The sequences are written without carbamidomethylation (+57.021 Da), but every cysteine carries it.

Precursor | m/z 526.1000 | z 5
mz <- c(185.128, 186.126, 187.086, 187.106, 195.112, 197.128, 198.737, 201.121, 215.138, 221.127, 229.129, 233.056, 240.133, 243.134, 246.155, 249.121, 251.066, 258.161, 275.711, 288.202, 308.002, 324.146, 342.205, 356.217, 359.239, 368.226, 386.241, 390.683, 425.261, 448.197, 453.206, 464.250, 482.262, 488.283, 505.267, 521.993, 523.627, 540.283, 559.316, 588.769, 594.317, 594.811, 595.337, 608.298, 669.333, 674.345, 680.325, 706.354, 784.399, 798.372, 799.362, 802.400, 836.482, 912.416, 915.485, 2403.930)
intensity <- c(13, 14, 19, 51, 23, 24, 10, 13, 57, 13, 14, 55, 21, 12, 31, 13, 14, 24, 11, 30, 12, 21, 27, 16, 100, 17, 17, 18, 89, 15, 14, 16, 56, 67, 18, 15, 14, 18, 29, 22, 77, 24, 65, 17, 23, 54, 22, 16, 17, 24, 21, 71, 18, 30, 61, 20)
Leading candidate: ELKELIQKELTIGSKLQDAEIAR at M+1 (90%)
Molecular formula: C115H201N31O38
Calculated monoisotopic mass: 2624.4749 Da
Cleavages seen: 9 of 22
Protein match: Protein S100-A6 (S100A6, P06703)
Protein positions: 33-55
Measured neutral mass: 2625.464 Da (M+1 peak)
Residues the ladder does not order: E1-L2, K3-I12, G13-K15, A22-R23
Explained peaks:
int IA: 185.13
a2: 215.14
y2-NH3: 229.13
b2: 243.13
y2: 246.16
int ELI: 356.22
y3: 359.24
int IGSK: 386.24
b4-H2O: 482.26
y4: 488.28
y5: 559.32
y11 2+: 594.32
b5-H2O: 595.34
y6: 674.35
y7-H2O: 784.40
y7: 802.40
b7-H2O: 836.48
y8: 915.49

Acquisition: Species of origin: Homo sapiens. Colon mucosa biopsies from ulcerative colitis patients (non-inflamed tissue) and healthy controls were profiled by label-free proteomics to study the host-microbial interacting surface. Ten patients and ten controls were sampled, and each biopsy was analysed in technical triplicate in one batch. Conditions of this sample: material: colon mucosa biopsy (sigmoid); clinical group: ulcerative colitis (non-inflamed tissue); method: nanoLC C18, Q Exactive Plus, positive DDA, label-free. Digestion: trypsin. The spectra were recorded with HCD fragmentation.